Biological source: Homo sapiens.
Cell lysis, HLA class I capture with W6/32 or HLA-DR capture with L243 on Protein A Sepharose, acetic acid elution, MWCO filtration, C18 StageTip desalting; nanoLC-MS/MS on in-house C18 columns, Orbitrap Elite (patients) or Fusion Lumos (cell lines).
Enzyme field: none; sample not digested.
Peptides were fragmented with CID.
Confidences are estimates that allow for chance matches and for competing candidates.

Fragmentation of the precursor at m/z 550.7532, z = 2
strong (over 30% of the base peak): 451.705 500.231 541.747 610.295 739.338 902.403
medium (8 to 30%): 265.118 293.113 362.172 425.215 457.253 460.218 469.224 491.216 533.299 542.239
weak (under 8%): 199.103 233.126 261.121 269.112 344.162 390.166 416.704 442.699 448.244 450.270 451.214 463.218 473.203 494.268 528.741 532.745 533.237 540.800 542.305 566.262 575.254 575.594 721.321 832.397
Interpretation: TPYEGQRSY, 99%
Modifications: none
Calculated monoisotopic mass: 1099.4934 Da
Bond coverage: 7 of 8
Protein: Regulator of nonsense transcripts 1 (UPF1, Q92900)
Location: 805-813
Measured neutral mass: 1099.492 Da
Assigned peaks: 500.231 -> y8++, 610.295 -> y5, 739.338 -> y6, 902.403 -> y7, 451.705 -> y7++, 541.747 -> p-H2O++, 491.216 -> b4, 460.218 -> b8++, 265.118 -> int. YE-CO, 362.172 -> b3, 293.113 -> int. YE, 425.215 -> y3, 542.239 -> p-NH3++, 344.162 -> b3-H2O, 721.321 -> y6-H2O, 416.704 -> b7++, 832.397 -> b7, 473.203 -> b4-H2O, 442.699 -> y7-H2O++, 269.112 -> y2, 390.166 -> int. PYE, 463.218 -> a4, 451.214 -> b8-H2O++